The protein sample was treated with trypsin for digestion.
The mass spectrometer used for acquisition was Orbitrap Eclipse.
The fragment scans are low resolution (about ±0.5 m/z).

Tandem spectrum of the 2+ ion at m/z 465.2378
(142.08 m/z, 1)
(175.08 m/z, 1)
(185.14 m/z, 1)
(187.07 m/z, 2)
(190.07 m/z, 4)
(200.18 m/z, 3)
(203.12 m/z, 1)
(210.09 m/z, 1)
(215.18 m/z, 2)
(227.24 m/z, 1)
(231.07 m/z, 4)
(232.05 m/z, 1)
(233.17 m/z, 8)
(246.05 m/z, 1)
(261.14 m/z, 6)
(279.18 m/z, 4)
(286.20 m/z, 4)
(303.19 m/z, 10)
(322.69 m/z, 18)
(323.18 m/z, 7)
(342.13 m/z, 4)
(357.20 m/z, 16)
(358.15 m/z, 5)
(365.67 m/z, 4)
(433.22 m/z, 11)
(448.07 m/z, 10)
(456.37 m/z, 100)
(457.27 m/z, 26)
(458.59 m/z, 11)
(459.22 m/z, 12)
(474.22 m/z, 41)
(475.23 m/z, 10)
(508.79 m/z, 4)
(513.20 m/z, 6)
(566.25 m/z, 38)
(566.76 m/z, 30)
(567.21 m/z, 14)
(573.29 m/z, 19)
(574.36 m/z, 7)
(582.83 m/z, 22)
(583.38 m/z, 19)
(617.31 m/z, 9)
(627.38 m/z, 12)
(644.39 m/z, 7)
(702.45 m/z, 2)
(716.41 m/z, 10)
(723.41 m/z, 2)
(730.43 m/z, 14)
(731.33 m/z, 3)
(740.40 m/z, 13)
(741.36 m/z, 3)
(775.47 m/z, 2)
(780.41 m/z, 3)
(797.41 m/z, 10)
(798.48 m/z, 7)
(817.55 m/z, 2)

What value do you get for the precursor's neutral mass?
The m/z less the proton mass (1.00728), all multiplied by 2, is 928.461 Da.

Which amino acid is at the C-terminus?
Asparagine, N.

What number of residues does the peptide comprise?
A total of 10 residues.

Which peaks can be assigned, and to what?
y2 190.07
y3 303.19
y5 474.22
y6 573.29
y7 644.39
b4 357.20
b6 513.20
b7 627.38
b8 740.40
b9 797.41
b8-NH3 723.41
b9-NH3 780.41
p-H2O 2+ 456.37
b4 iso1 358.15
y5 iso1 475.23
y6 iso1 574.36
b8 iso1 741.36

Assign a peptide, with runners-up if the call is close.
VEGAVGNLGN
Conf.: 99%

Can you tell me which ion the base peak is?
Identity of m/z 456.37: p-H2O 2+ - the whole peptide after loss of water.

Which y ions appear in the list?
y2, y3, y5, y6 and y7.

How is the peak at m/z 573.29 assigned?
The peak at m/z 573.29 is y6: the last 6 residues (VGNLGN), charge 1+.

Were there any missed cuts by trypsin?
Count: 0.